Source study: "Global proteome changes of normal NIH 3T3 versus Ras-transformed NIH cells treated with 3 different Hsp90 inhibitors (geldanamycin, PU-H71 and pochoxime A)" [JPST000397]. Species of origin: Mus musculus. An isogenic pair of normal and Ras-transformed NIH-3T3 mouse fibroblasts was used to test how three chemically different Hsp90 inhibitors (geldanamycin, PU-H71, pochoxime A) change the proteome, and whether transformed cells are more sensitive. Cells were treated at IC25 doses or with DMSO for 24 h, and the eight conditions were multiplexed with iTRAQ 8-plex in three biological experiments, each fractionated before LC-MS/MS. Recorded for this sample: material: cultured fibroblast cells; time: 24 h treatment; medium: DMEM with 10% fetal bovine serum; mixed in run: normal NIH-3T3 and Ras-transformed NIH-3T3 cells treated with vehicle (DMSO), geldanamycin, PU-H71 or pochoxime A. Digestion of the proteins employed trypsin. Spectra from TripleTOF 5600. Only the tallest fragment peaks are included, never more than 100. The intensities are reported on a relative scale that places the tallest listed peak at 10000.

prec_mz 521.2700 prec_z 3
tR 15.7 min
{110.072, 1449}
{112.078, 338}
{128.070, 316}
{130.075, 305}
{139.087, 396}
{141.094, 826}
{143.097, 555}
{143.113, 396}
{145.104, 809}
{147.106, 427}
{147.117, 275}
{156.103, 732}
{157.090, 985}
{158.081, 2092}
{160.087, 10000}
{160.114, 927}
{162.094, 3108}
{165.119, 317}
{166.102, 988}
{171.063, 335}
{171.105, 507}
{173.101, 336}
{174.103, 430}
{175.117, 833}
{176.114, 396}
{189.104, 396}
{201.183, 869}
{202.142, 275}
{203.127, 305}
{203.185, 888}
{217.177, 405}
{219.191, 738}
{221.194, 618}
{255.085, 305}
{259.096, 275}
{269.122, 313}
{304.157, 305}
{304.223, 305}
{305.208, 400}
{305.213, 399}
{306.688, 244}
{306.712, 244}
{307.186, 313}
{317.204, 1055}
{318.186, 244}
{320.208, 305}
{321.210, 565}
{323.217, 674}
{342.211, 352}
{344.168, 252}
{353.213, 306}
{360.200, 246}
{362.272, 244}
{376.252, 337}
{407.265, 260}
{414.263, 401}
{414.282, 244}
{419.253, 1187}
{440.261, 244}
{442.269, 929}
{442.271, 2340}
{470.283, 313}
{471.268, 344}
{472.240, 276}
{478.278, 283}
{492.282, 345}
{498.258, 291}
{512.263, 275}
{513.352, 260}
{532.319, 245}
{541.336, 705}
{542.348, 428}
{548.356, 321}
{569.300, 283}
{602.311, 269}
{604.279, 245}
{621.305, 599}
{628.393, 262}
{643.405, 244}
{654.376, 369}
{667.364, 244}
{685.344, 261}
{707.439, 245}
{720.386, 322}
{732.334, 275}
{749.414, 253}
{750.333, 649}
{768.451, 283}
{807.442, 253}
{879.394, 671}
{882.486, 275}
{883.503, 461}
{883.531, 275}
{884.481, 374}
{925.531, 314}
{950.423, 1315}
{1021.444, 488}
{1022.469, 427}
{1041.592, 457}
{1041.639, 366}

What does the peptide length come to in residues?
11 residues long.

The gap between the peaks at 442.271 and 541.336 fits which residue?
The interval measures 99.065 and matches valine (V), residue mass 99.068.

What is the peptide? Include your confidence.
[iTRAQ8plex]-HVAAEEVSMER, 99%

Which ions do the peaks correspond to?
| m/z | ion |
|---|---|
| 175.12 | y1 |
| 304.16 | y2 |
| 621.31 | y5 |
| 750.33 | y6 |
| 879.39 | y7 |
| 950.42 | y8 |
| 1021.44 | y9 |
| 442.27 | b1 |
| 541.34 | b2 |
| 306.69 | b3++ |
| 342.21 | b4++ |
| 604.28 | y5-NH3 |
| 732.33 | y6-H2O |
| 685.34 | b10-H2O++ |
| 414.28 | a1 |
| 513.35 | a2 |
| 110.07 | imm(H) |
| 305.21 | intact tag |

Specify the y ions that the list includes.
y1, y2, y5, y6, y7, y8 and y9.

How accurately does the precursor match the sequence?
The m/z calculates to 521.2697, so the error is +0.6 ppm.